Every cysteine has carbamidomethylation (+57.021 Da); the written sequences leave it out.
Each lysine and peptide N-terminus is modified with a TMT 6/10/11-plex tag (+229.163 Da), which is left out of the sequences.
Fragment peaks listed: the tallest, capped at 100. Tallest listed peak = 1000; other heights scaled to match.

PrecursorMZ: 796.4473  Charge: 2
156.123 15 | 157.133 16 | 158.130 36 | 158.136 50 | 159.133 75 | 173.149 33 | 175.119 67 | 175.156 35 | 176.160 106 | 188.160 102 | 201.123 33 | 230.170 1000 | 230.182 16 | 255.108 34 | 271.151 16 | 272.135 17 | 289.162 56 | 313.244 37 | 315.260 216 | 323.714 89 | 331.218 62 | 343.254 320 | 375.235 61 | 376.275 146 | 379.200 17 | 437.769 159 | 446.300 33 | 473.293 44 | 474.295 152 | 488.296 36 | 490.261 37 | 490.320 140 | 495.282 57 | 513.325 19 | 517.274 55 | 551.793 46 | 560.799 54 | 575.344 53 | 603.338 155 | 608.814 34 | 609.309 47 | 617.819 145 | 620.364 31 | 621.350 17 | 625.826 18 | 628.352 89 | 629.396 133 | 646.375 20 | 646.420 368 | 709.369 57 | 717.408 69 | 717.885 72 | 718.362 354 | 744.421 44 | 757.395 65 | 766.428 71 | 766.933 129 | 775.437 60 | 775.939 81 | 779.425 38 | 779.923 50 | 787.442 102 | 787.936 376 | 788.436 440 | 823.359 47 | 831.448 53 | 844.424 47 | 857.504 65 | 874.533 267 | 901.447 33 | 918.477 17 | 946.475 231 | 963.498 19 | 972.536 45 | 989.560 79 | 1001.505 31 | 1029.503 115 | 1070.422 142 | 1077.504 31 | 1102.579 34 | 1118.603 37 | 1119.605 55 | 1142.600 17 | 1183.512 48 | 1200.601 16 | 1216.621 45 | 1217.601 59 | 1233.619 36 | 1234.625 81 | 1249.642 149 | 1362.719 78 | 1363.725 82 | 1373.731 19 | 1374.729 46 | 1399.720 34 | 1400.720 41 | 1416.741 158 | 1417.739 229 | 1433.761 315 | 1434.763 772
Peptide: LMEDLDRNK (prob. 99%)
Modified residues: only the fixed ones; Elemental formula: C62[13C]8H120N16[15N]2O21S; Mass error: -0.3 ppm; Share of listed intensity explained: 53%; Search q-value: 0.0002
Peak assignments: y(1) (376.275); y(2) (490.320); y(3) (646.420); y(5) (874.533); y(5)++ (437.769); y(6) (989.560); y(6)++ (495.282); y(7) (1118.603); y(8) (1249.642); b(1) (343.254); b(2) (474.295); b(3) (603.338); b(4) (718.362); b(5) (831.448); b(6) (946.475); b(7) (1102.579); b(7)++ (551.793); b(8) (1216.621); b(8)++ (608.814); y(2)-NH3 (473.293); y(3)-NH3 (629.396); y(4)-NH3 (744.421); y(5)-NH3 (857.504); y(6)-NH3 (972.536); a(1) (315.260); a(2) (446.300); a(3) (575.344); a(6) (918.477); precursor-H2O++ (787.442); precursor-NH3++ (787.936); intact tag (230.170); precursor-NH3++ M+1 (788.436)

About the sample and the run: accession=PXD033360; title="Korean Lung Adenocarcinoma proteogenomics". Species of origin: Homo sapiens. Sample conditions: material: lung tissue; clinical group: never-smoker lung adenocarcinoma without EGFR or ALK alteration; extract: tryptic peptides, high-pH reversed-phase fraction, global proteome; fraction: 17. Protease used: trypsin. Precursors were fragmented using HCD; instrument: Q Exactive.